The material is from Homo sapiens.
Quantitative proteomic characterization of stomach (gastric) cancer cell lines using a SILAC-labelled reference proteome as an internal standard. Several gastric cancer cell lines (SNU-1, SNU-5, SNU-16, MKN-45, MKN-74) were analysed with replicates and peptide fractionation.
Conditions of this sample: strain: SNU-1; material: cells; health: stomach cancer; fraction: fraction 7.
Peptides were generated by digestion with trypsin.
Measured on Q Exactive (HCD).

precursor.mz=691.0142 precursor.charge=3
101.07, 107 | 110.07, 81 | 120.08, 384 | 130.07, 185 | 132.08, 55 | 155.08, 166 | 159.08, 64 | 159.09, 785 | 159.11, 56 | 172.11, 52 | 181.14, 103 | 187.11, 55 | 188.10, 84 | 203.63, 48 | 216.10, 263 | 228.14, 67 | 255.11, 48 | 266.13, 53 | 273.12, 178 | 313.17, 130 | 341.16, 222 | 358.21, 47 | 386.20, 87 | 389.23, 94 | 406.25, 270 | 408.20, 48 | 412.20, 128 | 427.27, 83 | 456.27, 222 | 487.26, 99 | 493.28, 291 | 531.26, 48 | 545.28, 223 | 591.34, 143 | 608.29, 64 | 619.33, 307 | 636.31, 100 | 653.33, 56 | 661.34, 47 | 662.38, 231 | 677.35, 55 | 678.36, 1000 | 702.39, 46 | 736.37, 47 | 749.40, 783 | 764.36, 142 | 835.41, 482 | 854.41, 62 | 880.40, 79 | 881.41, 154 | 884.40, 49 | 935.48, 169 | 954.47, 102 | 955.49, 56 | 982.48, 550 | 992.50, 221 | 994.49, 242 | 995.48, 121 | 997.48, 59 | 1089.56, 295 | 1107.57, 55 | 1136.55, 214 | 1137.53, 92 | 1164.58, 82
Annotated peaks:
mz,ion
181.14,y1
406.25,y4
203.63,y4++
493.28,y5
678.36,y7
749.40,y8
935.48,y9
992.50,y10
1089.56,y11
545.28,y11++
228.14,b3
636.31,b7
764.36,b8
835.41,b9
982.48,b10
1136.55,b12
389.23,y4-NH3
661.34,y7-NH3
531.26,b11-H2O++
101.07,a2
736.37,a8
155.08,internal-PG
188.10,internal-QS-CO
216.10,internal-QS
255.11,internal-GQS-H2O
266.13,internal-HQ
273.12,internal-GQS
341.16,internal-PGW
408.20,internal-AAHQ
412.20,internal-PGWA
110.07,immonium H
120.08,immonium F
159.09,immonium W
Matches:
  GAVEAAHQAFPGWAGQSPGAR[Label:13C(6)] [99%]
Chemical formula: C85[13C]6H133N29O27
Calculated mass: 2070.0127 Da
Mass error: +3.9 ppm
Matched intensity: 71%
Bonds covered: 12 of 20
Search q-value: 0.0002
Protein's organism: Homo sapiens
Observed mass: 2070.021 Da
Stretches of unproven order: G1-V3, E4-H7, G15-Q16, P18-A20